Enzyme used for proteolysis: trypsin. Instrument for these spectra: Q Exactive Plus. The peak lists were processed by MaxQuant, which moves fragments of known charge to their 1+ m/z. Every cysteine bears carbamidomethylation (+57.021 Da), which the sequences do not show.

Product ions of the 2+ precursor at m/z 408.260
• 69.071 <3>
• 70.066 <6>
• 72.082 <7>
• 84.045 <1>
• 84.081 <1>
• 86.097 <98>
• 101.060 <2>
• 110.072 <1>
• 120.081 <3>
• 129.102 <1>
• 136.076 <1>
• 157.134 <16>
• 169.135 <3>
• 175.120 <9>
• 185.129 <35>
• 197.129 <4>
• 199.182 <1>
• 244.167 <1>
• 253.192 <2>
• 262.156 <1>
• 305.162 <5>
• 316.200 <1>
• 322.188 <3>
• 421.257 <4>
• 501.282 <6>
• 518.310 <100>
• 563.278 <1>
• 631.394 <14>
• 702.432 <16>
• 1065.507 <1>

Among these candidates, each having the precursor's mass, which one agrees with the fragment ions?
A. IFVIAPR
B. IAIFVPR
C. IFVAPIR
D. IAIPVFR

IAIPVFR, candidate D. Ion matches (b and y): 2 for A, 6 for B, 2 for C and 8 for D.

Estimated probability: 99%
Matched peaks: 175.120 y1 +R, 322.188 y2 +F, 421.257 y3 +V, 518.310 y4 +P, 631.394 y5 +I, 316.200 y5^2, 702.432 y6 +A, 185.129 b2 +IA, 305.162 y2-17, 501.282 y4-17, 157.134 a2, 169.135 PV-28 internal, 197.129 PV internal, 70.066 imm. P, 72.082 imm. V, 86.097 imm. L/I, 120.081 imm. F